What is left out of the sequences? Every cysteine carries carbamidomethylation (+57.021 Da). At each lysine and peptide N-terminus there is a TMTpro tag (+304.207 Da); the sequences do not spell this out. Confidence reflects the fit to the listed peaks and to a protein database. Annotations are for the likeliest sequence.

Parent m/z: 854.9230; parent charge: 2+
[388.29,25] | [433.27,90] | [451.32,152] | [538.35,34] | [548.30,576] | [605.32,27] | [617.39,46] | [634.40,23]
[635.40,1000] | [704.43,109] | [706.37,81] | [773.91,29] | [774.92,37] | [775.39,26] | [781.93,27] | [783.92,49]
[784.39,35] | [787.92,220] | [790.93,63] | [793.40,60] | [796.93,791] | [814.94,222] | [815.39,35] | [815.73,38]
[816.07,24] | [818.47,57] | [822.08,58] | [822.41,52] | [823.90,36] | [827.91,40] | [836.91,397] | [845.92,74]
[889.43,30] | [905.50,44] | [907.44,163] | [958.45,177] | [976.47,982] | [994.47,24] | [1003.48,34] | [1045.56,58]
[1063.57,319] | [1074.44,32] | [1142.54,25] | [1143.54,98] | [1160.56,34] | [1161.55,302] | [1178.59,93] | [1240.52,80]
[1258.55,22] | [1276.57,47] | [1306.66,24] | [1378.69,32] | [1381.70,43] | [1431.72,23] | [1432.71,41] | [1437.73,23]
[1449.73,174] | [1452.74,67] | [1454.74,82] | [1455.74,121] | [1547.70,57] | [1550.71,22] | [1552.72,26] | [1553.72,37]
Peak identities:
* 451.32 = y1 +K
* 538.35 = y2 +S
* 635.40 = y3 +P
* 1003.48 = y6 +SNS[Phospho]
* 1161.55 = y8 +GT
* 1276.57 = y9 +D
* 433.27 = b1 +Q
* 548.30 = b2 +D
* 605.32 = b3 +G
* 706.37 = b4 +T
* 793.40 = b5 +S
* 907.44 = b6 +N
* 1074.44 = b7 +S[Phospho]
* 617.39 = y3-H2O
* 704.43 = y4-H3PO4
* 784.39 = y4-H2O
* 818.47 = y5-H3PO4
* 905.50 = y6-H3PO4
* 1063.57 = y8-H3PO4
* 1143.54 = y8-H2O
* 1178.59 = y9-H3PO4
* 775.39 = b5-H2O
* 889.43 = b6-H2O
* 976.47 = b7-H3PO4
* 1160.56 = b9-H3PO4
* 1240.52 = b9-H2O
* 845.92 = parent-H2O²⁺
Top candidate: QDGTSNS[Phospho]PSK
Assignment confidence: near certain
Could also be: none
Mods: phosphorylation on S7
Molecular formula: C55[13C]14H116N15[15N]4O28P
Precursor error: -0.7 ppm
Backbone bonds with an ion: 9 of 9
Protein: Zinc finger protein 800 (Znf800, Q0VEE6)
Location: 587-596
Taxon: Mus musculus
Stretches of unproven order: none

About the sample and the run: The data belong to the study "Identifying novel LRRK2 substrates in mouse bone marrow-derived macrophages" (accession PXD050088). The sample material stems from Mus musculus. Conditions of this sample: material: bone marrow-derived macrophages. Enzymatic digestion was performed using trypsin. MS2 spectra: CID, acquired on Orbitrap Eclipse.